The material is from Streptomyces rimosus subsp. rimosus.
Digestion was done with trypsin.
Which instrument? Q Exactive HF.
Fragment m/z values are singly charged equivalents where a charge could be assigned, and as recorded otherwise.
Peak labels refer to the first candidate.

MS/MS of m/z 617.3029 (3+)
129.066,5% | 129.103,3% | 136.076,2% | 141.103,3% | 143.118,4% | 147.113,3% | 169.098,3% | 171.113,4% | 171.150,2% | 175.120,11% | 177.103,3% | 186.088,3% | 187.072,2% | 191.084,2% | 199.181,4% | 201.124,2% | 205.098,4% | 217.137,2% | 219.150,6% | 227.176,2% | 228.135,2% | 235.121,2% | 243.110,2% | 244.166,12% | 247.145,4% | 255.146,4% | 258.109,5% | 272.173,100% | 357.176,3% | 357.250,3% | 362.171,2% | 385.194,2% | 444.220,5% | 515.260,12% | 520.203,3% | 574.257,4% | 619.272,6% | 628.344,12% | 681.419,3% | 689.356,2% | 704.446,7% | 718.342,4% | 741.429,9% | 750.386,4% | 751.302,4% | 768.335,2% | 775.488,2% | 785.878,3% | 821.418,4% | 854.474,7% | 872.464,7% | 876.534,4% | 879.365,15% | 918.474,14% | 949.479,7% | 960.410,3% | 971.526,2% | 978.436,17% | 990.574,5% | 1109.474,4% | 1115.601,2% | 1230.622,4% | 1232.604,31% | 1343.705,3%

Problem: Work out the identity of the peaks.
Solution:
ion	m/z
y1	175.12
y2	272.17
y4	444.22
y5	515.26
y6	628.34
y7	741.43
y8	872.46
y9	971.53
b2	247.15
b7	751.30
b8	879.37
b9	978.44
b10	1109.47
y2-NH3	255.15
b9-H2O	960.41
a2	219.15
GA internal	129.07
LL-CO internal	199.18
LL internal	227.18
QV internal	228.14
LAGD internal	357.18

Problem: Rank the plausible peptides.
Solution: VFESC(cam)GAQVMLLAGDPR [99%]

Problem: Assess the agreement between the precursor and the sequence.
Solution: Calculated m/z: 617.3027; error: +0.3 ppm.

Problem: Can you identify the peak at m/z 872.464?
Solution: m/z 872.464 corresponds to y8, i.e. the last 8 residues (MLLAGDPR), charge 1+.

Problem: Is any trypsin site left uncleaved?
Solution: It has none.